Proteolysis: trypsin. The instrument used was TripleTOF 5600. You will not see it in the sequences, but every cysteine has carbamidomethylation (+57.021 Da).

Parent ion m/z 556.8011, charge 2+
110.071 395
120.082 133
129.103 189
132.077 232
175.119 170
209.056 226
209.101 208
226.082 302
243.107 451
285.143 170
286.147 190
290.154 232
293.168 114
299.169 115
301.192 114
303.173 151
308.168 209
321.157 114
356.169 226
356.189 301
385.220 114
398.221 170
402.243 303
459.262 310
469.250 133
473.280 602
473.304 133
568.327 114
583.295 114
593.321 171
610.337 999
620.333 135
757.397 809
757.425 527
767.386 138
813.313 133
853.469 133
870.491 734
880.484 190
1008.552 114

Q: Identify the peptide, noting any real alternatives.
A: NQLFHAVQR
Reliability: very high

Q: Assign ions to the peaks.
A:
m/z 610.337: y_5+
m/z 757.397: y_6+
m/z 870.491: y_7+
m/z 473.280: y_4+
m/z 243.107: b_2+
m/z 110.071: H immonium
m/z 402.243: y_3+
m/z 226.082: b_2-NH3+
m/z 356.189: b_3+
m/z 356.169: internal FHA
m/z 308.168: internal HAV
m/z 209.101: internal HA
m/z 286.147: y_2-NH3+
m/z 175.119: y_1+
m/z 303.173: y_2+
m/z 120.082: F immonium
m/z 469.250: internal LFHA
m/z 853.469: y_7-NH3+
m/z 299.169: internal AVQ
m/z 385.220: y_3-NH3+

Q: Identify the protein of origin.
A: Intraflagellar transport protein 81 homolog (Ift81, O35594), residues 231 to 239.

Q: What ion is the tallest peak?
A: You are looking at y_5+ at m/z 610.337, which corresponds to the last 5 residues (HAVQR), charge 1+.

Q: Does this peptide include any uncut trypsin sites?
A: No, none.

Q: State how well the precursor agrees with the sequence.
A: The m/z calculates to 556.8016, so the error is -0.9 ppm.